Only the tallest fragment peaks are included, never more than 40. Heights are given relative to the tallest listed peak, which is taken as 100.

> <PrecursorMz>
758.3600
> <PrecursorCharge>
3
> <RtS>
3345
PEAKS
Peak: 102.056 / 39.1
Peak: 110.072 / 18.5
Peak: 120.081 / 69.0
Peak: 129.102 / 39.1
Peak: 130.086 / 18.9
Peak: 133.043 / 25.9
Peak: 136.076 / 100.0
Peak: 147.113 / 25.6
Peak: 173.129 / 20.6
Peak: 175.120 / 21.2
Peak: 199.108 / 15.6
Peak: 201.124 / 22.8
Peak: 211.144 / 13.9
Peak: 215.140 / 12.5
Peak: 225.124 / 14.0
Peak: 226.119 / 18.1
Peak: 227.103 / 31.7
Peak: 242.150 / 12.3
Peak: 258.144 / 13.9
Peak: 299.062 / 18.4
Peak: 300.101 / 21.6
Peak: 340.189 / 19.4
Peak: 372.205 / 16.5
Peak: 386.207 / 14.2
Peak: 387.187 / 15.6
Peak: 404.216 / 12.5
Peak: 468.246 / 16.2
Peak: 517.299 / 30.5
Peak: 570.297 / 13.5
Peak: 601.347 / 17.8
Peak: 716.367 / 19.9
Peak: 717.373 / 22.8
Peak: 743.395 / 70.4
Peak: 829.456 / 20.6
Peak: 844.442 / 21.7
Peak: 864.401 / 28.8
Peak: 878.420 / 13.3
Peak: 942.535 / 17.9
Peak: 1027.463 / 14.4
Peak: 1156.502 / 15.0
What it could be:
  FPLMLDM[Oxidation]YELC[Carbamidomethyl]TPELQEK (70%)
  FPLM[Oxidation]LDMYELC[Carbamidomethyl]TPELQEK (30%)
Organism: Homo sapiens
Neutral mass: 2272.058 Da
Annotation for the first candidate: 147.113 (y1); 404.216 (y3); 517.299 (y4); 743.395 (y6); 844.442 (y7); 864.401 (b7); 1027.463 (b8); 1156.502 (b9); 129.102 (y1-H2O); 130.086 (y1-NH3); 258.144 (y2-H2O); 386.207 (y3-H2O); 387.187 (y3-NH3); 199.108 (int. TP); 211.144 (int. PL); 227.103 (int. PE); 242.150 (int. LQ); 340.189 (int. PEL); 468.246 (int. PELQ); 570.297 (int. PLMLD); 102.056 (imm E); 120.081 (imm F); 133.043 (imm C(cam)); 136.076 (imm Y)

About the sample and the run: The sample was prepared from Homo sapiens. Sample details: material: ejaculated spermatozoa. Digestion protease: trypsin. The method of fragmentation was HCD.